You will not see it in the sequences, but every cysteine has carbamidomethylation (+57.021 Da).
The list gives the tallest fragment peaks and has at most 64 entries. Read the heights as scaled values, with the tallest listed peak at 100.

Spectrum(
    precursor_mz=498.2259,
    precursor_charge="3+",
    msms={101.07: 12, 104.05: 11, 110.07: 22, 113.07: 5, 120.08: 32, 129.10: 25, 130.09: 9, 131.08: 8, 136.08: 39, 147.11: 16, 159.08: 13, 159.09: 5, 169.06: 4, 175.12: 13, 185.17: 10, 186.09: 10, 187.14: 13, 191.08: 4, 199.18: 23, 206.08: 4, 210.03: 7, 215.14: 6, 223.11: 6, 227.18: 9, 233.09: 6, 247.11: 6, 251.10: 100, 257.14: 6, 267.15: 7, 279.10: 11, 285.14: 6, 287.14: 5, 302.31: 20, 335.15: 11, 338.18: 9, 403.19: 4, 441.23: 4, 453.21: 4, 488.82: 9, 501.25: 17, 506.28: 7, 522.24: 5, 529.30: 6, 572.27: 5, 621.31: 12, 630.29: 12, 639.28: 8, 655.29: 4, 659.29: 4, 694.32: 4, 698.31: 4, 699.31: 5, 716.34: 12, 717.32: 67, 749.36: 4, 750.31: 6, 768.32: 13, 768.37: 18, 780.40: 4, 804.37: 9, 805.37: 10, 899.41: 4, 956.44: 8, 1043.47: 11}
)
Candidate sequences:
- TGQYSGMFDCAKK - 99%
Mods: only the fixed ones | Formula: C63H97N17O21S2 | Calculated mass: 1491.6486 Da | Share of listed intensity explained: 31% | Source protein: Mitochondrial adenyl nucleotide antiporter SLC25A24 (SLC25A24, A5PJZ1) | Protein's organism: Bos taurus | Order not shown by the fragments: T1-G2, C10-K12
What each peak is:
- Imm-Q, 101.07
- Imm-M, 104.05
- Imm-F, 120.08
- y1-H2O, 129.10
- y1-NH3, 130.09
- a2, 131.08
- Imm-Y, 136.08
- y1, 147.11
- b2, 159.08
- b3, 287.14
- y4, 506.28
- y9^2, 522.24
- y5, 621.31
- y11-NH3^2, 659.29
- y6, 768.37
- y7, 899.41
- y8, 956.44
- y9, 1043.47

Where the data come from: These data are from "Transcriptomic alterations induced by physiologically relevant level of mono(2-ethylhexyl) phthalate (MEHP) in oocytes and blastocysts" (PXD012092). Sample species: Bos taurus. Recorded for this sample: material: in vitro matured oocytes (pool of 200). The proteins had been digested by trypsin. Acquisition instrument: Q Exactive.